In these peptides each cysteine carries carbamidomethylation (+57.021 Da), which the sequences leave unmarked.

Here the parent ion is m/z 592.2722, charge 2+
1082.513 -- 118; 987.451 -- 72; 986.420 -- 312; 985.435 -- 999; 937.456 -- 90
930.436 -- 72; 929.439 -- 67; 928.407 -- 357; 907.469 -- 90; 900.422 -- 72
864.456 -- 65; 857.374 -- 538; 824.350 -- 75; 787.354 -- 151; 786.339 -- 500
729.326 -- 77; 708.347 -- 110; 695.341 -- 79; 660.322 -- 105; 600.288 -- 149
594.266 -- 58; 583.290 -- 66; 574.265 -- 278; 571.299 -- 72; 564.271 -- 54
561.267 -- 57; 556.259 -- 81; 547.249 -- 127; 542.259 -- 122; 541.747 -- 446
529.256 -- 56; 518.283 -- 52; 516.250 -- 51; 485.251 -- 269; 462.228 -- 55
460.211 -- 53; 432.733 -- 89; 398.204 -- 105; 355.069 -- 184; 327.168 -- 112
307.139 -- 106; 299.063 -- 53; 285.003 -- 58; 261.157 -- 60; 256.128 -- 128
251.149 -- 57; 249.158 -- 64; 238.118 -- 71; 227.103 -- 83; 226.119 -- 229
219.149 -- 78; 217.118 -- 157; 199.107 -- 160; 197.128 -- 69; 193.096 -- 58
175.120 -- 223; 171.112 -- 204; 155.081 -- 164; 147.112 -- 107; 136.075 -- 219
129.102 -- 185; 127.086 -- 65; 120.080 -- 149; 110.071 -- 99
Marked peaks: y1 175.120; y3 485.251; y4 600.288; y5 729.326; y6 786.339; y7 857.374; y8 928.407; y9 985.435; y10++ 541.747; b2 199.107; b3 256.128; b4 327.168; b5 398.204; b3-H2O 238.118; a2 171.112; internal-PG-CO 127.086; internal-PG 155.081; internal-PGA 226.119; imm. F 120.080; imm. Y 136.075
Candidate: TPGAAGEDFYR, very high
Share of listed intensity explained: 55% | Backbone bonds with an ion: 9 of 10 | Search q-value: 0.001 | Order not fixed by the main ion series: F9-Y10

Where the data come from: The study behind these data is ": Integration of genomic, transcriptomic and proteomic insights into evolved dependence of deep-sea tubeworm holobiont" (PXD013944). Sample conditions: organism: Paraescarpia echinospica with endosymbiont; material: trophosome; setting: deep-sea cold seep. Protease: trypsin. Instrument for these spectra: LTQ Orbitrap.